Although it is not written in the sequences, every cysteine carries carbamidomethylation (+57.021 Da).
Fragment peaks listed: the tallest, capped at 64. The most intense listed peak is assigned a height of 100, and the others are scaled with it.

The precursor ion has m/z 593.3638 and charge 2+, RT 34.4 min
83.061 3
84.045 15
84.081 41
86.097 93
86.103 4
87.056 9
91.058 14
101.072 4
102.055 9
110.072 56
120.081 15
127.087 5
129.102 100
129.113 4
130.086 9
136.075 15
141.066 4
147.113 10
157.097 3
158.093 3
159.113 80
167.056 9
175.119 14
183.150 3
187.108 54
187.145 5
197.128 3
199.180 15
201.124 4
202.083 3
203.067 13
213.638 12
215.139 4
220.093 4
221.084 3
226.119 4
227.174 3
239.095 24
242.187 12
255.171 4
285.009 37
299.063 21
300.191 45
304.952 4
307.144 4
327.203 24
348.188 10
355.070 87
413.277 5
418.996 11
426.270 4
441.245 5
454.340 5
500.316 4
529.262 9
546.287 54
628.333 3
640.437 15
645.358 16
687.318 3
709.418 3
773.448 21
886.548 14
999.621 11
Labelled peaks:
220.093,y2
348.188,y3
546.287,y5
645.358,y6
773.448,y7
999.621,y9
500.316,y9^2+
187.108,b2
300.191,b3
413.277,b4
640.437,b6
202.083,y2-H2O
203.067,y2-NH3
529.262,y5-NH3
628.333,y6-NH3
159.113,a2
197.128,int. VP
199.180,int. II-CO
227.174,int. II
242.187,int. IK
327.203,int. PTK
426.270,int. KVPT
441.245,int. PTKN
454.340,int. VIIK
84.081,immonium K-NH3
86.097,immonium L/I
87.056,immonium N
First choice: SVIIKVPTKNS, confident
Molecular formula: C53H96N14O16 | Mass error: +0.1 ppm | Organism: Dreissena polymorpha | Order taken from the database: S1-V2, P7-T8, N10-S11

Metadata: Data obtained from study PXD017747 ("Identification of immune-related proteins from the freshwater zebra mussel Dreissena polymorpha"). Species: Dreissena polymorpha. The study looks for immune proteins of the zebra mussel Dreissena polymorpha by exposing pooled hemolymph ex vivo for 4 h to the protozoan Cryptosporidium parvum or to RNA poly I:C (a virus mimic), against unexposed controls. Hemocytes and plasma were analysed separately by label-free shotgun proteomics, with five replicates per condition and compartment. Proteins were subjected to digestion with trypsin. MS instrument: Q Exactive HF.